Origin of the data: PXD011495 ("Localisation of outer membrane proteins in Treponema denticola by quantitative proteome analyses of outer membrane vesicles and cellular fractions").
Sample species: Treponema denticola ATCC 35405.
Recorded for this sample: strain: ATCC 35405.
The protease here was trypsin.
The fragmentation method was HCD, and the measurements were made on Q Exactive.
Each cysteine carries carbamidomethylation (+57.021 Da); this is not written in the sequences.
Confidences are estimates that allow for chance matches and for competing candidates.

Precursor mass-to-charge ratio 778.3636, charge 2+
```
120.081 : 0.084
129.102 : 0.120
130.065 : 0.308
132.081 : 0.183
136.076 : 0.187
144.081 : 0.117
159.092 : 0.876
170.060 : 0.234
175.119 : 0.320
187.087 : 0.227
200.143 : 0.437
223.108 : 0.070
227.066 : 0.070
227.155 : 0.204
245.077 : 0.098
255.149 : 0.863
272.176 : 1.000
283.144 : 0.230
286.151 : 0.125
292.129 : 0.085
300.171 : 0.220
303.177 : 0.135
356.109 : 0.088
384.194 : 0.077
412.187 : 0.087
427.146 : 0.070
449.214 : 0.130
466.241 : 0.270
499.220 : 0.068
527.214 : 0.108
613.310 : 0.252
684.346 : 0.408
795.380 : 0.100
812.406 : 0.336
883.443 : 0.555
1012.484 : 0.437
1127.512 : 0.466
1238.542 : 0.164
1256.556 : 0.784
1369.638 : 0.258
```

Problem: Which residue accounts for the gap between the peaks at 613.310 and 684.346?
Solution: Gap of 71.036 observed, consistent with residue mass 71.037 for alanine (A).

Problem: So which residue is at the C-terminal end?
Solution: Arginine, symbol R.

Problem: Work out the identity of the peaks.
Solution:
120.081 → imm. F
136.076 → imm. Y
159.092 → imm. W
175.119 → y1
227.066 → int(ED-H2O)
245.077 → int(ED)
272.176 → a2
286.151 → y2-NH3
292.129 → int(YQ)
300.171 → b2
303.177 → y2
449.214 → y3-NH3
466.241 → y3
613.310 → y4
684.346 → y5
795.380 → y6-NH3
812.406 → y6
883.443 → y7
1012.484 → y8
1127.512 → y9
1238.542 → y10-H2O
1256.556 → y10
1369.638 → y11

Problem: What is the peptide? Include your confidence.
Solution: WLEDEAQAFYQR - high

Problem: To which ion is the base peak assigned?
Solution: m/z 272.176 is identified as a2, representing the first 2 residues (WL), charge 1+, minus CO.

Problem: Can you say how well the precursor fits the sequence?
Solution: Calc. m/z 778.3624, error +1.5 ppm.

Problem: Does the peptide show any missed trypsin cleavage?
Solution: None present.

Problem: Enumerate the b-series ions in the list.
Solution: b2.